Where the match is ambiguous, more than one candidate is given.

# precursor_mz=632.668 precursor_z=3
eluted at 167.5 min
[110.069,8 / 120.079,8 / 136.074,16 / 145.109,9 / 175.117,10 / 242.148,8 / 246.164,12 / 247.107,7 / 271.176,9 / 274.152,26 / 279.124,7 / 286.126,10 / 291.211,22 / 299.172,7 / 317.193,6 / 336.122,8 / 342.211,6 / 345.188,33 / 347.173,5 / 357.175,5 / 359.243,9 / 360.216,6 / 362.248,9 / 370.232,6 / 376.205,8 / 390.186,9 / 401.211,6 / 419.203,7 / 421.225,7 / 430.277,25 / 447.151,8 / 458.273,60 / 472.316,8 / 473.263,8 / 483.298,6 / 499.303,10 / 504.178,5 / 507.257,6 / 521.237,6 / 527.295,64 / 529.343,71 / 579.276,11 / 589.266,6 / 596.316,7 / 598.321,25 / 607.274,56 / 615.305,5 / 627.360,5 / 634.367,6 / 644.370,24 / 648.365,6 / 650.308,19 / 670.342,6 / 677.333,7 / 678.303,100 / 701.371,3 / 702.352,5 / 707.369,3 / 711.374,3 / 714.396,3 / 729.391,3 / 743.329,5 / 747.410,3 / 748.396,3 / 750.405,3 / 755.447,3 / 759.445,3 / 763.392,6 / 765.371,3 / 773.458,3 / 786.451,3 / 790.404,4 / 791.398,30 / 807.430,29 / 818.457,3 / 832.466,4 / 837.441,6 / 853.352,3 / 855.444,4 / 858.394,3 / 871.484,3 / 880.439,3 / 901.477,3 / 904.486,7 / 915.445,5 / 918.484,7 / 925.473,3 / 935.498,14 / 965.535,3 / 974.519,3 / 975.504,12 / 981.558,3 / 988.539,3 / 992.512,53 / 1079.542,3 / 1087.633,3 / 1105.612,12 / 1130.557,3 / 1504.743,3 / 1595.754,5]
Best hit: (itraq4)-EALC(mmts)AIIGQYDGLAIR - 99%
Modified residues: an iTRAQ 4-plex tag on the N-terminus and methylthio (MMTS) blocking on C4
Elemental formula: C80[13C]3H138N21[15N]O24S2
Theoretical neutral mass: 1894.9767 Da
Bonds covered: 14 of 15
Observed mass: 1894.982 Da
Order not fixed by the main ion series: A14-I15
Peak annotations: 175.117 = y1 | 359.243 = y3 | 472.316 = y4 | 529.343 = y5 | 644.370 = y6 | 807.430 = y7 | 935.498 = y8 | 992.512 = y9 | 1105.612 = y10 | 274.152 = b1 | 345.188 = b2 | 458.273 = b3 | 607.274 = b4 | 678.303 = b5 | 791.398 = b6 | 904.486 = b7 | 271.176 = y2-17 | 342.211 = y3-17 | 790.404 = y7-17 | 918.484 = y8-17 | 974.519 = y9-18 | 975.504 = y9-17 | 589.266 = b4-18 | 317.193 = a2 | 430.277 = a3 | 579.276 = a4 | 650.308 = a5 | 763.392 = a6 | 242.148 = int. GLA | 299.172 = int. IGQ | 357.175 = int. DGLA | 136.074 = Imm-Y | 145.109 = whole tag

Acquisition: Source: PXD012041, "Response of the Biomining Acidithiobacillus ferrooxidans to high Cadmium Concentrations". Sample origin: Acidithiobacillus ferrooxidans ATCC 53993. Recorded for this sample: strain: ATCC 53993; material: cells; itraq mix: control (114), adapted to 100 mM CdSO4 (115), 60 min shock in 75 mM CdSO4 (116). Enzyme: trypsin. The instrument was TripleTOF 5600.